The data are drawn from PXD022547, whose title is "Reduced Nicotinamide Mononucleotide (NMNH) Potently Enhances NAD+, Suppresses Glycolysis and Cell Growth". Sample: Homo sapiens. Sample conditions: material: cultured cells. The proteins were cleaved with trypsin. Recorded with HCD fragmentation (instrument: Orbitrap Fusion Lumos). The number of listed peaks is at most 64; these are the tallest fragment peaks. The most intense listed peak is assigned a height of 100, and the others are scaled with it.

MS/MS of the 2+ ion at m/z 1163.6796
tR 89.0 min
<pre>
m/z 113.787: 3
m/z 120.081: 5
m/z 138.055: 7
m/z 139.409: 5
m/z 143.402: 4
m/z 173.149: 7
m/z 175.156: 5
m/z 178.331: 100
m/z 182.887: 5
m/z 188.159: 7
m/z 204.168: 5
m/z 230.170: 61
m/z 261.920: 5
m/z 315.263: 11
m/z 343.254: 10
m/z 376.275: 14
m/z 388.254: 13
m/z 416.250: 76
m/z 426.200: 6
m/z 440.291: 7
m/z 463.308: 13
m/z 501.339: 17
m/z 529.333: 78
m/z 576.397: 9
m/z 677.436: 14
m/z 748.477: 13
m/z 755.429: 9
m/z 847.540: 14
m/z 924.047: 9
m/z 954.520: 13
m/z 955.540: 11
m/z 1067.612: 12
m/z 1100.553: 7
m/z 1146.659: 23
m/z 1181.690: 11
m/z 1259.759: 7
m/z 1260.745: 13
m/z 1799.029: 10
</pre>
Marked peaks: {"376.275": "y1", "463.308": "y2", "576.397": "y3", "677.436": "y4", "748.477": "y5", "847.540": "y6", "1146.659": "y10", "1259.759": "y11", "416.250": "b1", "529.333": "b2", "755.429": "b4", "954.520": "b6", "1067.612": "b7", "388.254": "a1", "501.339": "a2", "426.200": "int. PEAQ", "230.170": "intact tag"}
Proposed sequence: [+229.1629]-WIPEAQILGGGQVATLSK[+229.1629] (firm)
Formula: C101[13C]8H178N24[15N]2O29
Calculated mass: 2325.3462 Da
Explained intensity: 61%
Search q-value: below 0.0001
Protein: Myotubularin-related protein 12 (MTMR12, Q9C0I1)
Residues: 646-663
Protein's organism: Homo sapiens
Residues whose order the peaks leave open: P3-E4, A5-Q6, G9-Q12